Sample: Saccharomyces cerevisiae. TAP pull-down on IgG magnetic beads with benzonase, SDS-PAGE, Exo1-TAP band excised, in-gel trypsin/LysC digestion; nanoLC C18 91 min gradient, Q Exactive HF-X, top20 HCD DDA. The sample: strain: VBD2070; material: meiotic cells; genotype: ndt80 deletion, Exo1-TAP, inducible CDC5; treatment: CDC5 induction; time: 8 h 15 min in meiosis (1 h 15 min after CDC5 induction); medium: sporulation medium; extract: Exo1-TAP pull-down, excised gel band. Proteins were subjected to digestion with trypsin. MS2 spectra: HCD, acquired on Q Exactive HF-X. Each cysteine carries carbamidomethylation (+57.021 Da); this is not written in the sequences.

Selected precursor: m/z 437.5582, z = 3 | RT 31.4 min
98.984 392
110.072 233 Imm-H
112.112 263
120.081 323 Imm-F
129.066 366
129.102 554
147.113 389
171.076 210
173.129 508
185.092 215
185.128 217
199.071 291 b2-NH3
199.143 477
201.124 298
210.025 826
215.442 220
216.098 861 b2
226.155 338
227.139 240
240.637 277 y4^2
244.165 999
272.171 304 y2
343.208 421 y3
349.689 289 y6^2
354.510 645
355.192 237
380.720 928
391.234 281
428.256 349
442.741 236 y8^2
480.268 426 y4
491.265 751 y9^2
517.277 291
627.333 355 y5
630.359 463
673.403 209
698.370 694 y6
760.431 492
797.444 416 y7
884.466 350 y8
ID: TNNPSVAFHAPR - 99%
Mods: none; Monoisotopic mass: 1309.6527 Da; Precursor mass error: +0.0 ppm; Matched intensity: 37%; Backbone bonds with an ion: 9 of 11; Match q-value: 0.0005; Source protein: Acetyl-coenzyme A synthetase 1 (ACS1, Q01574); Neutral mass: 1309.653 Da; Residues whose order the peaks leave open: T1-N2, P11-R12